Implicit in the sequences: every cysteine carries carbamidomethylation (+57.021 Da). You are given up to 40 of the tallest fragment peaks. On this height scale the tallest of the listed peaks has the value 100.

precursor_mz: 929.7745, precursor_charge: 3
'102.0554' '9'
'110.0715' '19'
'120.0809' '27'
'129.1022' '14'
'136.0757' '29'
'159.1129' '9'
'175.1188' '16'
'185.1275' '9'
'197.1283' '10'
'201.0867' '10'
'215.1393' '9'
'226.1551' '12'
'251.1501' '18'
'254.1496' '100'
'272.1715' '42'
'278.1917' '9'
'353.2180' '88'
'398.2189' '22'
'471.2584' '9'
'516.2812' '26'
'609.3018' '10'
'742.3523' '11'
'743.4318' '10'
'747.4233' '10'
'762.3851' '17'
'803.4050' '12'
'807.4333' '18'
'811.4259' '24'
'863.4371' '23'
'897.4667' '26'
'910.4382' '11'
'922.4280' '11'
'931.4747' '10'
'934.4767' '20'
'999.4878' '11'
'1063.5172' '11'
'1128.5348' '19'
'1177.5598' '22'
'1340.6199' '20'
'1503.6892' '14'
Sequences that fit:
1) DSDLQLERIN[Deamidated]VYYNEATGGNYVPR	toss-up, 45%
2) DSDLQ[Deamidated]LERINVYYNEATGGNYVPR	long shot, 35%
3) DSDLQLERINVYYNEATGGNYVPR as its M+1 isotope	long shot, 10%
Taxon: Homo sapiens
Precursor neutral mass: 2786.302 Da
Assigned peaks (best match): 102.0554 -> E immonium, 136.0757 -> Y immonium, 175.1188 -> y1, 272.1715 -> y2, 762.3851 -> y7, 863.4371 -> y8, 934.4767 -> y9, 1063.5172 -> y10, 1177.5598 -> y11, 1340.6199 -> y12, 1503.6892 -> y13

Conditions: Sampled organism(s): Homo sapiens. Recorded for this sample: strain: SH-SY5Y; material: cells; genotype: tetracycline-inducible TrkA expression, induced; treatment: NGF, unstimulated control (SILAC mix); method: Q Exactive, triple SILAC labelling; extract: whole proteome, fractionated; silac time points: 0, 24, 48 h; fraction: F6. MS/MS fragmentation: HCD.